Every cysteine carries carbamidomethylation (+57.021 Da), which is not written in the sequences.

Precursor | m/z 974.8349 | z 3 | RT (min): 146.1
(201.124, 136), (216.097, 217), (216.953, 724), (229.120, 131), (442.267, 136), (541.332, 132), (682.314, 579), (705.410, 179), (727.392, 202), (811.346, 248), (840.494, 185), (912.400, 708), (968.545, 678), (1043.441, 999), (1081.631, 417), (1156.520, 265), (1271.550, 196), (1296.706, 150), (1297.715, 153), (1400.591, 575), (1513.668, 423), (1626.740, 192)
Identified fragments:
- y8, 1043.44
- y7, 912.40
- b9, 968.55
- y5, 682.31
- y11, 1400.59
- y12, 1513.67
- b10, 1081.63
- y9, 1156.52
- y6, 811.35
- int. SQ, 216.10
- b7, 727.39
- y10, 1271.55
- y13, 1626.74
- b8, 840.49
- b13 2+, 705.41
- b12 13C, 1297.72
- b12, 1296.71
- int. LS, 201.12
- b10 2+, 541.33
Proposed peptides:
* TRGILGELQLSQIIEDIMTESQYER (99%)
PTMs: none
Mass error: +0.8 ppm
Explained intensity: 87%
Backbone bonds with an ion: 13 of 24
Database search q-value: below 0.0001
Protein: DNA recombination protein RmuC (rmuC, A0AAX1K0M4)
Measured neutral mass: 2921.483 Da
Order taken from the database: T1-E7, S11-Q12, S21-R25

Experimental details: The analysed material came from Streptococcus mutans serotype C. Digested with trypsin. Tandem mass spectra were obtained on Q Exactive HF.